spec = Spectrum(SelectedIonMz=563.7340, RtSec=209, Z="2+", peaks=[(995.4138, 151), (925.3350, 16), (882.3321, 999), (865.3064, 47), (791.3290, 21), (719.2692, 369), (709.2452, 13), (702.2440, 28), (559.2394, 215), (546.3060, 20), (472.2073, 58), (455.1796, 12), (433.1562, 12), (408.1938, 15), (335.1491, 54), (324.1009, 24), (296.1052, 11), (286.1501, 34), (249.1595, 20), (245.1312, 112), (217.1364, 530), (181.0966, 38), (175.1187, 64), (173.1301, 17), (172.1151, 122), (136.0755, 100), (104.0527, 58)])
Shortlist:
1) MIYC(+57.02)SHC(+57.02)R: near certain, 99%
Modifications: carbamidomethylation on C4 and carbamidomethylation on C7 | Formula: C45H71N15O13S3 | Calculated mass: 1125.4518 Da | Precursor error: +1.5 ppm | Intensity explained: 90% | Precursor neutral mass: 1125.453 Da | Order taken from the database: none
What each peak is:
* 175.1187 = y1
* 335.1491 = y2
* 472.2073 = y3
* 559.2394 = y4
* 719.2692 = y5
* 882.3321 = y6
* 995.4138 = y7
* 245.1312 = b2
* 408.1938 = b3
* 455.1796 = y3-NH3
* 702.2440 = y5-NH3
* 865.3064 = y6-NH3
* 433.1562 = y6-NH3 2+
* 217.1364 = a2
* 296.1052 = internal YC(+57.02)-CO
* 324.1009 = internal YC(+57.02)
* 104.0527 = M immonium
* 136.0755 = Y immonium

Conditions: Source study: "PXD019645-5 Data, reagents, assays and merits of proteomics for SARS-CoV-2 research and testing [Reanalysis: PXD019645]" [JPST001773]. Digestion of the proteins employed trypsin. Acquisition instrument: Orbitrap Fusion Lumos.